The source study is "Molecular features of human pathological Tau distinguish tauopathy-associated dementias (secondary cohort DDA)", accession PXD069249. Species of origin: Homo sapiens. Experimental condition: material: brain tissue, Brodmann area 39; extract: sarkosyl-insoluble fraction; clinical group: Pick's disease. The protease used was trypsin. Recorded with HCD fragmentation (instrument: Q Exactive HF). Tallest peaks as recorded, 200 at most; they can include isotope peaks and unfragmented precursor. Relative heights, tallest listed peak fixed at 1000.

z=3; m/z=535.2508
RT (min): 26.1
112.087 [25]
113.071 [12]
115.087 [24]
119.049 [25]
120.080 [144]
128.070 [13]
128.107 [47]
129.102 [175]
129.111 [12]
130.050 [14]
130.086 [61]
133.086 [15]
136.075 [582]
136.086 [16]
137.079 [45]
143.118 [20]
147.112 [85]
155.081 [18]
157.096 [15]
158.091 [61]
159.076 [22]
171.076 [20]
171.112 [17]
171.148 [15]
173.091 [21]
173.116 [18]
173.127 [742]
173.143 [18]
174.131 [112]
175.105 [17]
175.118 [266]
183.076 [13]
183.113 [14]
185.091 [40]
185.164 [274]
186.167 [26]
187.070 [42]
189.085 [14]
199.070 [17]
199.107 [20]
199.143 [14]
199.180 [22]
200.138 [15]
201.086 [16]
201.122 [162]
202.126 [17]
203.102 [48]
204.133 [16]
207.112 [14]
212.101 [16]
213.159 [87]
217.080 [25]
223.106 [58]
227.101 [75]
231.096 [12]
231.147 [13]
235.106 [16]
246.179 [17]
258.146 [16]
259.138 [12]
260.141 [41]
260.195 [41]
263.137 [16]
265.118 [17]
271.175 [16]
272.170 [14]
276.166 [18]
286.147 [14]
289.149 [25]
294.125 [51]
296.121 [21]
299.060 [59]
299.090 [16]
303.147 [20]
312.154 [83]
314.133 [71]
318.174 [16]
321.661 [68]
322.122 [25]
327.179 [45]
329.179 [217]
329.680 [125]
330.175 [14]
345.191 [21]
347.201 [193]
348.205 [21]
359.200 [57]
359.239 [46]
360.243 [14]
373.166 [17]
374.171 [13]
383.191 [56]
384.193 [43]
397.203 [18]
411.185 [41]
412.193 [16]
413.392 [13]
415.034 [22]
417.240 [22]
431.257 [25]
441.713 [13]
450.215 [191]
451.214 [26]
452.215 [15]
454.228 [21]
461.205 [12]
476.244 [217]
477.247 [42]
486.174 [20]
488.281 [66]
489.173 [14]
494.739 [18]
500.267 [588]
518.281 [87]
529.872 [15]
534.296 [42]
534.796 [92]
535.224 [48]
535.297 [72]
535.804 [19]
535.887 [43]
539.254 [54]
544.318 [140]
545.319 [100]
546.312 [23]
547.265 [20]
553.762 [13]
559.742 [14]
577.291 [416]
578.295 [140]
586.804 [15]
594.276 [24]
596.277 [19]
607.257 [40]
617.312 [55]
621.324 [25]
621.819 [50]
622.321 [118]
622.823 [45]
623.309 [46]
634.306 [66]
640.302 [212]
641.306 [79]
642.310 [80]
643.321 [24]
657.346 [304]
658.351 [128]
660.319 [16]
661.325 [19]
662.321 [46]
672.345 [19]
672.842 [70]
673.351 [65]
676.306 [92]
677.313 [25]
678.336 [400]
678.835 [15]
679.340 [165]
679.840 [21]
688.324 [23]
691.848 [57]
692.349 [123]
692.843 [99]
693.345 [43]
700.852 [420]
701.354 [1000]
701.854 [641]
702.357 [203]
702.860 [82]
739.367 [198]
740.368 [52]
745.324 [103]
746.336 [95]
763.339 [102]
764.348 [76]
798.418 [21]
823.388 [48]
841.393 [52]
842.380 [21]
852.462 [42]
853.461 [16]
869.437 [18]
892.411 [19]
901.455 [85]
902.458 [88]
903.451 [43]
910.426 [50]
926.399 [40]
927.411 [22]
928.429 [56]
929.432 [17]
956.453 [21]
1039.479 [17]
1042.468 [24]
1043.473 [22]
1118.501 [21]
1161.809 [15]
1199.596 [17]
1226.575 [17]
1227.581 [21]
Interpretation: KC[+71.0371]FPESYTTEATR, 0.99
Modified residues: propionamide on C2
Elemental formula: C69H106N18O24S
Theoretical neutral mass: 1602.7348 Da
Error: -2.6 ppm
Share of listed intensity explained: 27%
Protein: Bleomycin hydrolase (BLMH, Q13867)
Neutral mass: 1602.731 Da
Residues whose order the peaks leave open: K1-C2
Assignments: immonium R-17 (112.087) | immonium F (120.080) | immonium Y (136.075) | immonium Y iso1 (137.079) | y1-17 (158.091) | y1 (175.118) | y2-17 (259.138) | y2 (276.166) | y5^2+ (289.149) | internal PES-18 (296.121) | b2 (303.147) | internal PES (314.133) | y3-17 (330.175) | y3 (347.201) | y3 iso1 (348.205) | b6-18^2+ (373.166) | internal FPE (374.171) | b3 (450.215) | b3 iso1 (451.214) | b3 iso2 (452.215) | y4 (476.244) | y4 iso1 (477.247) | b4 (547.265) | y5 (577.291) | y5 iso1 (578.295) | y6-18 (660.319) | b5 (676.306) | b5 iso1 (677.313) | y6 (678.336) | y6 iso1 (679.340) | b6-18 (745.324) | b6 (763.339) | b6 iso1 (764.348) | y7-18 (823.388) | y7 (841.393) | y8-18 (910.426) | b7 (926.399) | y8 (928.429) | y8 iso1 (929.432)